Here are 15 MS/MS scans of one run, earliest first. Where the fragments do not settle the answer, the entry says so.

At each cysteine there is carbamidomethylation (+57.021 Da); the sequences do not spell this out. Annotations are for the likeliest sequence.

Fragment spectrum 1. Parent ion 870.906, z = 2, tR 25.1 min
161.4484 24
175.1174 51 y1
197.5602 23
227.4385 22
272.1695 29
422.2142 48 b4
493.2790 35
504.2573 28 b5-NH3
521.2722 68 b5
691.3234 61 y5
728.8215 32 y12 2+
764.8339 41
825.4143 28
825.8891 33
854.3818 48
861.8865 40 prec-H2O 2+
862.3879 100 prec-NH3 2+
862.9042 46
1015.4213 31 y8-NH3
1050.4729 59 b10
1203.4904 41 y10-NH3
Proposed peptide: GNLHVTSPEDAECRR
Confidence in the match: 0.90
Mods: only the fixed ones

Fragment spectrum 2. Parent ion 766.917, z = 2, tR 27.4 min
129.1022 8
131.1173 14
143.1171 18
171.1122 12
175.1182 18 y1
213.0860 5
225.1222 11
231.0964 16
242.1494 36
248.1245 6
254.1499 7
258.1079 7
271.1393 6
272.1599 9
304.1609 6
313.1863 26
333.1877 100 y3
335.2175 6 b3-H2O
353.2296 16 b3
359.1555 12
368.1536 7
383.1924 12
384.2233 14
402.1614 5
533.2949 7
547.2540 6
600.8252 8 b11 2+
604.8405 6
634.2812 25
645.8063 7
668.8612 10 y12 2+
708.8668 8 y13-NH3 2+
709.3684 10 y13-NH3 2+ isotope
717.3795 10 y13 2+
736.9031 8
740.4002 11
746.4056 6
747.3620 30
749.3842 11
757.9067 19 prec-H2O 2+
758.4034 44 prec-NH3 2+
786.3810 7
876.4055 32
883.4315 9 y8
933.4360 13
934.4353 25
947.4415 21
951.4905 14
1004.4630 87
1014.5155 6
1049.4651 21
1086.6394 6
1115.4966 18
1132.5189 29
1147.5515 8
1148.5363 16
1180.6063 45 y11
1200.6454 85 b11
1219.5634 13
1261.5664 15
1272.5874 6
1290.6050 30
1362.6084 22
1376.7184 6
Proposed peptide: VPRPSLHQAVDTGR
Confidence in the match: 0.90
Mods: none
Likely also present: AVTEQGAELSNEER/2 at m/z 766.86, with b2 171.1122, b3 272.1599, y2 304.1609, y5 634.2812, y6 747.3620, y7 876.4055, y8 947.4415, y9 1004.4630, y10 1132.5189, y11 1261.5664, y12 1362.6084

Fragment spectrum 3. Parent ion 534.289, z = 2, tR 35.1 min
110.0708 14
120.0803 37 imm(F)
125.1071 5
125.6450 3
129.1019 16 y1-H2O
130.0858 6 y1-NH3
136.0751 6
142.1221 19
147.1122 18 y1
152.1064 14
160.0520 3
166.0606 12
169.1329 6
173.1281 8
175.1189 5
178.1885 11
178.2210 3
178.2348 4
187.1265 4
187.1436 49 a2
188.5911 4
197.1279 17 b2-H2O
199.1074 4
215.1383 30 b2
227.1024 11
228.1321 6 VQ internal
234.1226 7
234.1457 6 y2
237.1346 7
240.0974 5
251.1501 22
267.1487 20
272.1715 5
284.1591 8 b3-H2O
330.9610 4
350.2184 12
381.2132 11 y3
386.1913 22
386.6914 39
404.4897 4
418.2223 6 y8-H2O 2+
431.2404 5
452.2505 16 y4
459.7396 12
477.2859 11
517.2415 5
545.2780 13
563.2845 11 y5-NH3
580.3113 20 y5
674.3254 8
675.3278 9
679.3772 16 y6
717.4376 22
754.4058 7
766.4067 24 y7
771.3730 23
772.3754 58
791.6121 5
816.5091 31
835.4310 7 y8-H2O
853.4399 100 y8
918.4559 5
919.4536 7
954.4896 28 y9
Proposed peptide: LTSSVQAFSK
Confidence in the match: 0.99
Mods: none

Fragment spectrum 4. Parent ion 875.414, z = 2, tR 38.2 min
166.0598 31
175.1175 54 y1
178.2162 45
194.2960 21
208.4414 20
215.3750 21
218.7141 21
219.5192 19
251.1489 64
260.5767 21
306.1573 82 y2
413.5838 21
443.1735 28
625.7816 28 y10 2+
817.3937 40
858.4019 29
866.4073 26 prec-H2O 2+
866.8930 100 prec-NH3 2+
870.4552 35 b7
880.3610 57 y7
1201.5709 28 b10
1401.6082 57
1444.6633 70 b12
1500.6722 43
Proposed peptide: KIEEVRDAMENEMR
Confidence in the match: 0.90
Mods: none

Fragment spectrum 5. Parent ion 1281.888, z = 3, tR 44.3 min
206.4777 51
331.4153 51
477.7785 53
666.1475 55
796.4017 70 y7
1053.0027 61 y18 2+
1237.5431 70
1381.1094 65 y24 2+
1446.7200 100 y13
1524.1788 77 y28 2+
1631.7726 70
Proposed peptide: YMGTESQGSAAAEPEDDSFHWTPHTSVEPGHSDKR
Confidence in the match: 0.60

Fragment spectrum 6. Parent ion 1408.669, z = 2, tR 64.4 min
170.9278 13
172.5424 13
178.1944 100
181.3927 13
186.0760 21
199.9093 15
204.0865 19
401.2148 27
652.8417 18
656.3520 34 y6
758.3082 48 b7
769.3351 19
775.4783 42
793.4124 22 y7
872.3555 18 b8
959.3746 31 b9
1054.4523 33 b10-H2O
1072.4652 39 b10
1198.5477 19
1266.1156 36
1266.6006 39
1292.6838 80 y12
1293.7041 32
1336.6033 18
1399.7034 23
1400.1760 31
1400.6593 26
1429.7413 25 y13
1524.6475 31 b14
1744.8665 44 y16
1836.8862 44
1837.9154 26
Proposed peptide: LGDHGYDNSLPSMHPFLAAHGPAFHK
Confidence in the match: 0.90
Mods: none

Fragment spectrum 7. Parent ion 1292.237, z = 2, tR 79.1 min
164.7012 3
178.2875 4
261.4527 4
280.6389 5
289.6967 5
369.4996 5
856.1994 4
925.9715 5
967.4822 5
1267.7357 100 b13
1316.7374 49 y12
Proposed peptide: VSGAVATAVLWVLAALLAM(+15.99)PVM(+15.99)VLR
Confidence in the match: 0.60

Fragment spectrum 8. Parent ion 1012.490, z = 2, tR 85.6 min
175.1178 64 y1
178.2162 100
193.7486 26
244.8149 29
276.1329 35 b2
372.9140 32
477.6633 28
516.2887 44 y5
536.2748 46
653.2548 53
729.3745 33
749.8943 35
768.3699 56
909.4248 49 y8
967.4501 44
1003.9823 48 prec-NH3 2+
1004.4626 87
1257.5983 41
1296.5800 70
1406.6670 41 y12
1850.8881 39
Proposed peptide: FQVDKVNFHMFDVGGQR
Confidence in the match: 0.90
Mods: none

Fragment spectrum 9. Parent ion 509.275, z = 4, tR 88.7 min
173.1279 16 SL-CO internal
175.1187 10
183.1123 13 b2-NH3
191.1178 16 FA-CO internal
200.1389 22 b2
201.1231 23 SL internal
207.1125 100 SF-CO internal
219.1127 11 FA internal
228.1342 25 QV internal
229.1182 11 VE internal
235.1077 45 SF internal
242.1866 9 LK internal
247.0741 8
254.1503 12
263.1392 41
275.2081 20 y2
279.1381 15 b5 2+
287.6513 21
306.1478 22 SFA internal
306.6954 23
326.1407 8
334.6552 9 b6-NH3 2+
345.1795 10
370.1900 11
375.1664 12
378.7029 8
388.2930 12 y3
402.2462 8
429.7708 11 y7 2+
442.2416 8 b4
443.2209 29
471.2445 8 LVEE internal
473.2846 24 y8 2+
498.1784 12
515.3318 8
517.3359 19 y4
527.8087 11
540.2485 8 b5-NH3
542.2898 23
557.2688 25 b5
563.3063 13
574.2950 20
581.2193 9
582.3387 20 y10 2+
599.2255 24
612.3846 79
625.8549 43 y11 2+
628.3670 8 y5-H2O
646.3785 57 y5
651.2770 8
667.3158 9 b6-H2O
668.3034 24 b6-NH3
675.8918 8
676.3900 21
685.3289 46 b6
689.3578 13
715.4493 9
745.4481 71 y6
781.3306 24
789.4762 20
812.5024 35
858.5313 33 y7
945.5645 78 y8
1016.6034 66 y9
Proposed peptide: AKQNDQVSFASLVEELKK
Confidence in the match: 0.99
Mods: none

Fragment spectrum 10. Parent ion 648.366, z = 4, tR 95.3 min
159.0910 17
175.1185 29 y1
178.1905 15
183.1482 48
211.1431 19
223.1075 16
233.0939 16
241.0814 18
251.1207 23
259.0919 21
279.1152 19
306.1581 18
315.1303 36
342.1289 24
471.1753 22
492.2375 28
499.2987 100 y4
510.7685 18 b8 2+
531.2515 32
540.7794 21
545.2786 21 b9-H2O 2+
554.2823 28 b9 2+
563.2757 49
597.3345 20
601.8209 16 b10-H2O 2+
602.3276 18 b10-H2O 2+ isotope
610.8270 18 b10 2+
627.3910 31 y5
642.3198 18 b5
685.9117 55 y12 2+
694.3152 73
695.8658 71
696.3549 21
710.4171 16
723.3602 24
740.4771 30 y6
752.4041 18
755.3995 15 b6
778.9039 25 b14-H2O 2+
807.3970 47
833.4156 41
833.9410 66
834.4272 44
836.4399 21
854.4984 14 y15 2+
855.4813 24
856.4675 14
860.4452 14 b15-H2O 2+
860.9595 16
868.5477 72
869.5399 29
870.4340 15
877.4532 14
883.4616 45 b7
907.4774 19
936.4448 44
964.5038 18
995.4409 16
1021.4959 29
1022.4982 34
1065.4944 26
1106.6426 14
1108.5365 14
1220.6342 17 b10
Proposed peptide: DRQELLQHSLPLGSYLLKPVQR
Confidence in the match: 0.90
Mods: none
Likely also present: QAVLGAGLPISTPCTTINK/3 at m/z 647.69, with b7 597.3345, b8 710.4171, y7 833.4156, y9 1021.4959

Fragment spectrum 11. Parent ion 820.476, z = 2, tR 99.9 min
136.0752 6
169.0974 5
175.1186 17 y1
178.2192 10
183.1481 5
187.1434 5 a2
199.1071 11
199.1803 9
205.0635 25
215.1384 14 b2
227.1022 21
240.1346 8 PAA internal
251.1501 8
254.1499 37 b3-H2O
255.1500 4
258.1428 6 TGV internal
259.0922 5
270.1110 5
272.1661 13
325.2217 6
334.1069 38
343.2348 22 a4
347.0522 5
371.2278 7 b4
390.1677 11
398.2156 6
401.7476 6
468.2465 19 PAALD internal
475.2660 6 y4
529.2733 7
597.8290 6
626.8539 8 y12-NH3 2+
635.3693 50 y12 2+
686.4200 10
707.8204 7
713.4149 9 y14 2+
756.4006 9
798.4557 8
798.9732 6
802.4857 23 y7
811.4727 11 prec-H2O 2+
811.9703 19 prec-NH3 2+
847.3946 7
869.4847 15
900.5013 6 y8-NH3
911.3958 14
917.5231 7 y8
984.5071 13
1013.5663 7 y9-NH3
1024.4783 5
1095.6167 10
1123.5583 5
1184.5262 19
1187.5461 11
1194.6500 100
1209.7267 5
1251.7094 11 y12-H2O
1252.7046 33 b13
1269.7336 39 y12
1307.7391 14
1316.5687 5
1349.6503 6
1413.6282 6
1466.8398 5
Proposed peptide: LTGVPAALDLITSGRR
Confidence in the match: 0.90
Mods: none

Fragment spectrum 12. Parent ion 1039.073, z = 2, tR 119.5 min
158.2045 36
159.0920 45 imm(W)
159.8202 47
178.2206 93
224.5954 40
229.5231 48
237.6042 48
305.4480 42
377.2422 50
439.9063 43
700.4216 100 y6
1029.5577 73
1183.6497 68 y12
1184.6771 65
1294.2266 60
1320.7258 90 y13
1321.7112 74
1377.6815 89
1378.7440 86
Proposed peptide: LSWASLVHGGGALQPIETLK
Confidence in the match: 0.60

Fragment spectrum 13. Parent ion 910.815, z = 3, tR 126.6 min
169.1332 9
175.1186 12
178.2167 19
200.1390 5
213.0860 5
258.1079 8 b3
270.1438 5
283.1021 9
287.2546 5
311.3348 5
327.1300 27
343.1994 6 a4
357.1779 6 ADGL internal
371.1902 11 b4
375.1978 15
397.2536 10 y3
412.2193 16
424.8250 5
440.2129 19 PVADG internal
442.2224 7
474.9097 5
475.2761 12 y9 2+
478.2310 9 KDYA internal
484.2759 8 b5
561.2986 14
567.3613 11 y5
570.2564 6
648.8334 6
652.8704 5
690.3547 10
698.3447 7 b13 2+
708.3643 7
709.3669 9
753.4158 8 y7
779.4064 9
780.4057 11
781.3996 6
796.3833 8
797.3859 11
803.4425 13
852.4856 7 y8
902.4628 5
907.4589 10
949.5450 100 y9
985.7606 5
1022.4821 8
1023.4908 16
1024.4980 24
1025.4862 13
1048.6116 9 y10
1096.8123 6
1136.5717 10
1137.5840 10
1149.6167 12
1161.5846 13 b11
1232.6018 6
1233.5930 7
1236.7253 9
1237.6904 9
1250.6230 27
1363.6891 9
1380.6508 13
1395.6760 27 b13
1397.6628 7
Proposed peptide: GAEILADTFKDYAVSTVPVADGLHLK
Confidence in the match: 0.90
Mods: none

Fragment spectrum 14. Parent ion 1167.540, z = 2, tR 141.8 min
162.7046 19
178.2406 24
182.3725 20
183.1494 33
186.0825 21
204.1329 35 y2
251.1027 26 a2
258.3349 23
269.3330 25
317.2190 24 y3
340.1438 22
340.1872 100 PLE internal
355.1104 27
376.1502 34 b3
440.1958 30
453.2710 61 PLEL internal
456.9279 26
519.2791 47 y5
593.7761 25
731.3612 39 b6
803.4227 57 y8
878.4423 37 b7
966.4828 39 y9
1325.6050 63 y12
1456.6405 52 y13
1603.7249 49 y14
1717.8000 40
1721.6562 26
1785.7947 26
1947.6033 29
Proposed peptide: DYPLELFMAQCYGNISDLGK
Confidence in the match: 0.90
Mods: only the fixed ones

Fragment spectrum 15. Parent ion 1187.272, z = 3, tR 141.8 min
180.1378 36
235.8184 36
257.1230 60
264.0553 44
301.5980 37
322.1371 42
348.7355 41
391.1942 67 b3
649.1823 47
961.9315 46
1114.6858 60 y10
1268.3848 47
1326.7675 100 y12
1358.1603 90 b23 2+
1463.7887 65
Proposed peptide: YVQQVQVSCFNELEVCIHPDGVIPVLTFLR
Confidence in the match: 0.60

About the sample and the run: Derived from Homo sapiens. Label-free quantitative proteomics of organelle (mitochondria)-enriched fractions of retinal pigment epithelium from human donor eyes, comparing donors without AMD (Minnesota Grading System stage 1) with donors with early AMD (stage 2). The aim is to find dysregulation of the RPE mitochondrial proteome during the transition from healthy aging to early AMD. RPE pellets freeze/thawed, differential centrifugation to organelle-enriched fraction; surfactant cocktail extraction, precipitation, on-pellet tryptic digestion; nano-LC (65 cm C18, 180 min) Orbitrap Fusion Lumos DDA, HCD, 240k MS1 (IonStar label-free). The sample: material: retinal pigment epithelium, organelle-enriched fraction; clinical group: no AMD (Minnesota Grading System stage 1). Digested with trypsin. MS/MS acquired on Orbitrap Fusion Lumos.